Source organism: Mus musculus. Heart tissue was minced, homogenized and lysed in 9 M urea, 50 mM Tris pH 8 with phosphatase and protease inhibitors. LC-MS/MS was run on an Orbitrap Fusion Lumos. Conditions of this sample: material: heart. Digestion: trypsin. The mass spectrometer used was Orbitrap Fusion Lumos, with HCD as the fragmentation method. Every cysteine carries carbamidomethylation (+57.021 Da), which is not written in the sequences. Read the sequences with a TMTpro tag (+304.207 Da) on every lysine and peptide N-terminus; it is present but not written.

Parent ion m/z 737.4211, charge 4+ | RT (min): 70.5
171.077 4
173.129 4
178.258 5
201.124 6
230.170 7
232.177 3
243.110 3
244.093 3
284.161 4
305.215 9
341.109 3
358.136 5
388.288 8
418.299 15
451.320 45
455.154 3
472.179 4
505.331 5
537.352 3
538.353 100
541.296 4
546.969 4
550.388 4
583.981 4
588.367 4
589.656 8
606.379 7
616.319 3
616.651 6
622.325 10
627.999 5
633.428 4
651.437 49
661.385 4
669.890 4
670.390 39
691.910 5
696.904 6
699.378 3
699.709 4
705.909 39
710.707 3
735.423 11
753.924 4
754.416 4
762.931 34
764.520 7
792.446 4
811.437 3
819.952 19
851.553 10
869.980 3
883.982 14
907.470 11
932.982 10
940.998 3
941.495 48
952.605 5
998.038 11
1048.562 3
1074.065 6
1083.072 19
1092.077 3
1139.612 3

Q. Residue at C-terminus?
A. Lysine, i.e. K.

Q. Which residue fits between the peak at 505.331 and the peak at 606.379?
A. The match is threonine (T): gap 101.048, residue mass 101.048.

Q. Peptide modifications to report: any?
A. Modifications to report: none.

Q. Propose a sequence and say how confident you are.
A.
* ISTEGDKANNQDLTSLLSK: 99%

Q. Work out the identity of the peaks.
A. 173.129 -> internal-SL-28, 201.124 -> internal-SL, 243.110 -> internal-NQ, 244.093 -> internal-QD, 305.215 -> tag ion, 358.136 -> internal-NQD, 418.299 -> b(1), 451.320 -> y(1), 472.179 -> internal-NNQD, 505.331 -> b(2), 538.353 -> y(2), 588.367 -> b(3)-18, 606.379 -> b(3), 633.428 -> y(3)-18, 651.437 -> y(3), 661.385 -> b(7)-18^2, 670.390 -> b(7)^2, 696.904 -> b(8)-18^2, 705.909 -> b(8)^2, 735.423 -> b(4), 753.924 -> b(9)-18^2, 754.416 -> b(9)-17^2, 762.931 -> b(9)^2, 764.520 -> y(4), 792.446 -> b(5), 811.437 -> b(10)-17^2, 819.952 -> b(10)^2, 851.553 -> y(5), 883.982 -> b(11)^2, 907.470 -> b(6), 932.982 -> b(12)-17^2, 941.495 -> b(12)^2, 952.605 -> y(6), 998.038 -> b(13)^2, 1048.562 -> b(14)^2, 1083.072 -> b(15)-18^2, 1092.077 -> b(15)^2, 1139.612 -> b(16)-18^2

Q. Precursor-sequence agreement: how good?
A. Taking 737.4196 as the calculated m/z, the error equals +2.1 ppm.

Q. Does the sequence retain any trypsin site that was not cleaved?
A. The enzyme failed to cut after K7, giving a count of 1.

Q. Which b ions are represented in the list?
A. b1, b2, b3, b4, b5, b6, b7, b8, b9, b10, b11, b12, b13, b14 and b15.